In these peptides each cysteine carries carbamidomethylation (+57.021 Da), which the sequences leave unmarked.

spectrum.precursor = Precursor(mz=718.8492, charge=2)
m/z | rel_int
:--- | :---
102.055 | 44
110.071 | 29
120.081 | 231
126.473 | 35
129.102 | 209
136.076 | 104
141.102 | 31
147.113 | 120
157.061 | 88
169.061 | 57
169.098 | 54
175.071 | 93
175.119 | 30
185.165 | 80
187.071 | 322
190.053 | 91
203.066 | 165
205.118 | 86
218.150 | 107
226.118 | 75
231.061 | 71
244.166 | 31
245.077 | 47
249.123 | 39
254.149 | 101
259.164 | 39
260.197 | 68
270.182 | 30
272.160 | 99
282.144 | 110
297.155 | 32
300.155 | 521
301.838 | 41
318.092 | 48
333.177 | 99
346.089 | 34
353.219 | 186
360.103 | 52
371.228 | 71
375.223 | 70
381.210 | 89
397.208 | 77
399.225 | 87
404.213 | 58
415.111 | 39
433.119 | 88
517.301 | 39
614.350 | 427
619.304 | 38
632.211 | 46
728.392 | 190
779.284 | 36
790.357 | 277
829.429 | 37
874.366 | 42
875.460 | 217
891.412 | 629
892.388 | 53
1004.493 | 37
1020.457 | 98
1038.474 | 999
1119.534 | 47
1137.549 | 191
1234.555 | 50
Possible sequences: {"EGLVFTGNDEDLK": 0.99}
Formula: C62H97N15O24; Explained intensity: 58%; Backbone bonds with an ion: 8 of 12; Neutral mass: 1435.684 Da; Stretches of unproven order: E1-G2, G7-E10
Assignments: 102.055 a1; 120.081 imm. F; 129.102 y1-H2O; 147.113 y1; 169.061 b2-H2O; 187.071 b2; 245.077 internal-DE; 249.123 internal-FT; 260.197 y2; 270.182 internal-GLV; 272.160 a3; 282.144 b3-H2O; 300.155 b3; 360.103 internal-DED; 371.228 a4; 375.223 y3; 381.210 b4-H2O; 399.225 b4; 790.357 y7; 891.412 y8; 1020.457 y9-H2O; 1038.474 y9; 1119.534 y10-H2O; 1137.549 y10
Probable co-eluting peptide: SDDDEFNPLADAK (2+, m/z 718.81): 203.066 b2; 218.150 y2; 318.092 b3; 333.177 y3; 404.213 y4; 433.119 b4; 517.301 y5; 614.350 y6; 728.392 y7; 875.460 y8; 1234.555 y11

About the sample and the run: Species sampled: Sordaria macrospora. Recorded for this sample: strain: R19027 (wild type); genotype: wild type; genome: PRJNA391581; material: mycelium; time: 7 days; medium: BMM liquid medium; method: trypsin digestion, pH 8. The proteins underwent trypsin digestion.